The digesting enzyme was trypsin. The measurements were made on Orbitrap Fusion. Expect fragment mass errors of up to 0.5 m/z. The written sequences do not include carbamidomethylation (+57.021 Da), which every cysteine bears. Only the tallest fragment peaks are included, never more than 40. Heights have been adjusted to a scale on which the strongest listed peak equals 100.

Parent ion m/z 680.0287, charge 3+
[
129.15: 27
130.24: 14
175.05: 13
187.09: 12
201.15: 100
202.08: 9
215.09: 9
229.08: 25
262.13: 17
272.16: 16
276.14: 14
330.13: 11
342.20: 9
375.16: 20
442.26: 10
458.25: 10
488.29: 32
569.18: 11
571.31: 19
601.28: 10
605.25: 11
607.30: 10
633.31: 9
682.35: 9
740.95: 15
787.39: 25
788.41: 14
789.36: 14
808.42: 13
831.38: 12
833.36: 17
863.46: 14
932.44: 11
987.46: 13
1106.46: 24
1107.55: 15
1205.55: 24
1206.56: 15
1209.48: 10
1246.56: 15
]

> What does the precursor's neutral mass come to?
2037.064 Da [(m/z − 1.00728) × 3].

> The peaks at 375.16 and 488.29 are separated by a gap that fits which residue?
Measured gap 113.13 versus residue mass 113.08: a match to leucine or isoleucine (L/I).

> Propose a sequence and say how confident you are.
DIITDFKVDQDFILLDK
Conf.: very strong

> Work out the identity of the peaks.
{"y2": 262.13, "y3": 375.16, "y4": 488.29, "y5": 601.28, "y7": 863.46, "y9": 1106.46, "y10": 1205.55, "y12^2": 740.95, "b2": 229.08, "b3": 342.20, "b7": 833.36, "b8": 932.44, "y1-H2O": 129.15, "y13-H2O^2": 789.36, "a2": 201.15, "b8-NH3^2 or b8-H2O^2": 458.25, "y9 isotope": 1107.55, "y10 isotope": 1206.56}